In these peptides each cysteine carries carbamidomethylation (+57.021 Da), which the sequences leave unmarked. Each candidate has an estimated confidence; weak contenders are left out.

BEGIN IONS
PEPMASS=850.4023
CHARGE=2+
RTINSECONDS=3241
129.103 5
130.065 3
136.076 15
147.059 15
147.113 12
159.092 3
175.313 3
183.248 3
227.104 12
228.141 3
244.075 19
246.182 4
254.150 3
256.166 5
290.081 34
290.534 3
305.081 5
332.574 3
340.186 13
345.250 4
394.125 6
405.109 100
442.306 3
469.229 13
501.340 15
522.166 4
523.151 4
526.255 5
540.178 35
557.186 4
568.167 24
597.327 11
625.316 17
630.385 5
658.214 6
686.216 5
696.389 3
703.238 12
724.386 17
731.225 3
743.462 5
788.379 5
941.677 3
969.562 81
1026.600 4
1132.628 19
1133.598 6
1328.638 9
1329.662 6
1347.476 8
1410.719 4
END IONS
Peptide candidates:
1) [Carbamyl]-MDDYYPELEGVVVK	high, 85%
Chemical formula: C76H114N16O26S; Calculated mass: 1698.7811 Da; Error: +5.3 ppm; Bond coverage: 10 of 13; Source protein: Dihydroneopterin aldolase/epimerase domain-containing protein (SMACR_04808, A0A8S8ZRG6); Species: Sordaria macrospora; Residues the ladder does not order: M1-D2, P6-E7, G10-V11
Fragment ions: 405.109 [b(3)], 969.562 [y(9)], 540.178 [a(4)], 290.081 [b(2)], 568.167 [b(4)], 1132.628 [y(10)], 625.316 [int(PELEGV)], 147.059 [a(1)], 136.076 [imm. Y], 501.340 [y(5)], 469.229 [int(PELE)], 340.186 [int(PEL)], 227.104 [int(PE)], 147.113 [y(1)], 394.125 [int(DDY)], 129.103 [y(1)-18], 256.166 [int(GVV)], 630.385 [y(6)], 526.255 [int(PELEG)], 743.462 [y(7)], 345.250 [y(3)], 1410.719 [y(12)], 246.182 [y(2)], 557.186 [int(DDYY)]

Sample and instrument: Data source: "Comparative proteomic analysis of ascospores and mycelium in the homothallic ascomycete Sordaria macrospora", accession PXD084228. The sample was taken from Sordaria macrospora. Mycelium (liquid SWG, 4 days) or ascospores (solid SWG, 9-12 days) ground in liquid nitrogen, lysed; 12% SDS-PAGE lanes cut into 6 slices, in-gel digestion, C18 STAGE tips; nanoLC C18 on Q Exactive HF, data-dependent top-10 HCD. Conditions of this sample: genotype: wild type; medium: SWG medium. The proteins underwent trypsin digestion. Acquisition: HCD on Q Exactive HF.